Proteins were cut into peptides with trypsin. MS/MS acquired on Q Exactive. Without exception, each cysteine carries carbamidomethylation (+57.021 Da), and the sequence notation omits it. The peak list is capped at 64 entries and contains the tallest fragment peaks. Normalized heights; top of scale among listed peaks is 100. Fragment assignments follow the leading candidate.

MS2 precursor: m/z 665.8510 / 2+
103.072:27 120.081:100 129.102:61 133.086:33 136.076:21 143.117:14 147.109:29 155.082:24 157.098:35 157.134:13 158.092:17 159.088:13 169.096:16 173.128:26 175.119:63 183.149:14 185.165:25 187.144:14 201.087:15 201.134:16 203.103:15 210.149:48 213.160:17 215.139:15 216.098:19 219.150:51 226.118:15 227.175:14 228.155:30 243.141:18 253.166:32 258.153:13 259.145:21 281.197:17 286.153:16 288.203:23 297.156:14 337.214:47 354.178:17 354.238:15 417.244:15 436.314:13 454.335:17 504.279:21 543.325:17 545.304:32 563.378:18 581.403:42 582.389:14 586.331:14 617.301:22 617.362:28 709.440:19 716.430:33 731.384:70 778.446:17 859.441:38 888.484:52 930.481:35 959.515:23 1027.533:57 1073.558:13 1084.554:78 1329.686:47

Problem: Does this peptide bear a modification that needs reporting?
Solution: The answer is no.

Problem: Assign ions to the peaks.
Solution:
m/z 175.119: y1 +R
m/z 288.203: y2 +L
m/z 417.244: y3 +E
m/z 545.304: y4 +Q
m/z 731.384: y5 +W
m/z 859.441: y6 +Q
m/z 930.481: y7 +A
m/z 1027.533: y8 +P
m/z 1084.554: y9 +G
m/z 158.092: y1-NH3
m/z 286.153: b3-H2O
m/z 219.150: a2
m/z 226.118: int(GPA)
m/z 297.156: int(PAQ)
m/z 354.178: int(GPAQ)
m/z 120.081: imm F

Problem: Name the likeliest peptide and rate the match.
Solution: VFGPAQWQELR (99%)

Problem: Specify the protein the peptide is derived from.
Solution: Eukaryotic translation initiation factor 3 subunit M (LOC112294027, A9SDG3, Physcomitrium patens), residues 375 to 385; number of other genes with the same peptide: 1.

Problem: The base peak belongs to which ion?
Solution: The peak at m/z 120.081 belongs to imm F, i.e. the immonium ion of phenylalanine.

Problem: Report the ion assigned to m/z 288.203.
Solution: m/z 288.203 is assigned as y2, that is, the last 2 residues (LR), charge 1+.

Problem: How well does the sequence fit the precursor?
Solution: The calculated value is m/z 665.8488, and the resulting error is +3.4 ppm.